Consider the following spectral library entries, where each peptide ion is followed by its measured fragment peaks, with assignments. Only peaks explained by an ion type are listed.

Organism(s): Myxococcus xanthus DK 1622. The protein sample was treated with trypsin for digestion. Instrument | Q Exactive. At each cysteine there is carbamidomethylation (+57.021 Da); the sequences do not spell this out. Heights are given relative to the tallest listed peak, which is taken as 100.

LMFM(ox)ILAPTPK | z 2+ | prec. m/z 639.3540
104.053 ... 14 "imm. M"
120.081 ... 100 "imm. F"
129.103 ... 48 "y1-H2O"
147.113 ... 17 "y1"
157.134 ... 17 "internal LA-CO"
171.113 ... 13 "internal PT-CO"
181.097 ... 10 "internal PT-H2O"
185.128 ... 14 "internal LA"
199.108 ... 11 "internal PT"
217.137 ... 80 "a2"
226.155 ... 15 "y2-H2O"
244.166 ... 79 "y2"
245.131 ... 35 "b2"
261.129 ... 21 "internal M(ox)I"
270.145 ... 13 "internal APT"
295.111 ... 38 "internal FM(ox)"
392.202 ... 16 "b3"
408.195 ... 27 "internal FM(ox)I"
424.256 ... 28 "y4-H2O"
426.151 ... 11 "internal MFM(ox)"
442.268 ... 35 "y4"
513.303 ... 38 "y5"
539.231 ... 16 "b4"
626.388 ... 48 "y6"
739.471 ... 43 "y7"
822.513 ... 13 "y8-CH4SO"
886.517 ... 16 "y8"
969.581 ... 20 "y9-CH4SO"
1015.562 ... 15 "y9-H2O"
1016.559 ... 35 "y9-NH3"
1033.578 ... 16 "y9"
Conf.: 0.90
Runners-up: LM(ox)FMILAPTPK (prob. 0.10)

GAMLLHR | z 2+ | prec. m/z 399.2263
86.097 ... 44 "imm. L/I"
101.071 ... 38 "a2"
104.053 ... 100 "imm. M"
110.072 ... 19 "imm. H"
112.087 ... 5 "imm. R-NH3"
129.066 ... 15 "b2"
158.092 ... 3 "y1-NH3"
175.119 ... 41 "y1"
217.137 ... 17 "internal ML-CO"
245.132 ... 5 "internal ML"
251.150 ... 3 "internal LH"
260.106 ... 17 "b3"
269.676 ... 9 "y4^2"
295.151 ... 3 "y2-NH3"
312.177 ... 24 "y2"
335.197 ... 12 "y5^2"
370.715 ... 4 "y6^2"
425.262 ... 45 "y3"
538.346 ... 37 "y4"
669.388 ... 19 "y5"
Conf.: 0.99

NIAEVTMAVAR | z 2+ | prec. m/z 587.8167
84.045 ... 5 "imm. E-H2O"
86.097 ... 70 "imm. L/I"
102.055 ... 6 "imm. E"
104.053 ... 9 "imm. M"
143.118 ... 8 "internal AV-CO"
171.113 ... 15 "internal AV"
173.092 ... 4 "internal AE-CO"
175.119 ... 21 "y1"
183.113 ... 15 "internal VT-H2O"
185.129 ... 4 "internal IA"
200.139 ... 100 "a2"
201.087 ... 11 "internal AE"
201.124 ... 6 "internal VT"
203.085 ... 7 "internal MA"
228.134 ... 36 "b2"
299.170 ... 12 "b3"
300.156 ... 4 "internal AEV"
403.201 ... 4 "internal VTMA"
416.261 ... 5 "y4"
547.301 ... 7 "y5"
648.350 ... 23 "y6"
747.419 ... 17 "y7"
876.459 ... 19 "y8"
947.498 ... 64 "y9"
Conf.: 0.99